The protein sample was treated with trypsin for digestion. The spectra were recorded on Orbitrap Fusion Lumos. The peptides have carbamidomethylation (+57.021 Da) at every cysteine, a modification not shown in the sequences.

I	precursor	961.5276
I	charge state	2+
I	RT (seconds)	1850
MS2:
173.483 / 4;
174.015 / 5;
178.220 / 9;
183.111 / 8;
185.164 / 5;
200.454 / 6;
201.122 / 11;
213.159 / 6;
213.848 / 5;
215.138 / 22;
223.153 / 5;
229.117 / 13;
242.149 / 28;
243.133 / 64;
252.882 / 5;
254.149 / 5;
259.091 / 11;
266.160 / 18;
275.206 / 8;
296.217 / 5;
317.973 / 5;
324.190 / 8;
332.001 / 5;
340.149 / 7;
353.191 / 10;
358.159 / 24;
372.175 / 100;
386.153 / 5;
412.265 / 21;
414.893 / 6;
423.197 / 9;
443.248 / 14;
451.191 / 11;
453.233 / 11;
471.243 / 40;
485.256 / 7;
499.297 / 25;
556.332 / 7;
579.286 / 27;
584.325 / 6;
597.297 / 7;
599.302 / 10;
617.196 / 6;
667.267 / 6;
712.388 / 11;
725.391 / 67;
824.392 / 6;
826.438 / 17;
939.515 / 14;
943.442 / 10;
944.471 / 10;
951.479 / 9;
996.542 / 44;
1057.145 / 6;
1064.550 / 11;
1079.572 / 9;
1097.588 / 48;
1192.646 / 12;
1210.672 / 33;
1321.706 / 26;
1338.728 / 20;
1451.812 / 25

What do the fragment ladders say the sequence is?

Taking the precursor at m/z 961.5276 with its charge of 2+, we get a neutral mass of 1921.041 Da.

Reading from the C-terminal end, the y series starts at water plus a proton (19.018):
y2 275.206: +256.188 = tentatively K + K
y3 412.265: +137.059 = H
y4 499.297: +87.032 = S
y6 725.391: +226.094 = perhaps E + P (order unknown)
y7 826.438: +101.047 = T
y8 939.515: +113.077 = L/I
y9 996.542: +57.027 = G
y10 1097.588: +101.046 = T
y11 1210.672: +113.084 = L/I
y12 1338.728: +128.056 = Q
y13 1451.812: +113.084 = L/I
MH+ minus the last y ion: 470.24 = an open gap

b-ion ladder, read starting at the N-terminus, from a single proton (1.007):
b2 243.133: +242.126 = perhaps E + L/I, or K + N (order unknown)
b3 372.175: +129.042 = E
b4 471.243: +99.068 = V
b5 584.325: +113.082 = L/I
b6 712.388: +128.063 = Q

Combined: <242.126>EVLQLTGLT<226.094>SH<256.188>. These steps give only the mass of each gap. I and L are not distinguished.

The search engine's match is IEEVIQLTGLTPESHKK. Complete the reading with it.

The gap of 242.126 is IE, calculated 242.127.
The gap of 226.094 is PE, calculated 226.095.
The gap of 256.188 is KK, calculated 256.190.
Total: 1921.052 Da calculated, 1921.041 Da from the precursor.

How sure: very high
Explained peaks:
275.206  y2
412.265  y3
499.297  y4
725.391  y6
826.438  y7
939.515  y8
996.542  y9
1097.588  y10
1210.672  y11
1338.728  y12
1451.812  y13
243.133  b2
372.175  b3
471.243  b4
584.325  b5
712.388  b6
1079.572  y10-H2O
1321.706  y12-NH3
453.233  b4-H2O
215.138  a2
443.248  a4
556.332  a5
185.164  int. VI-CO
201.122  int. EV-CO
213.159  int. VI
229.117  int. EV
242.149  int. IQ
259.091  int. EE
266.160  int. HK
340.149  int. EEV-H2O
353.191  int. SHK
358.159  int. EEV
451.191  int. PESH
579.286  int. PESHK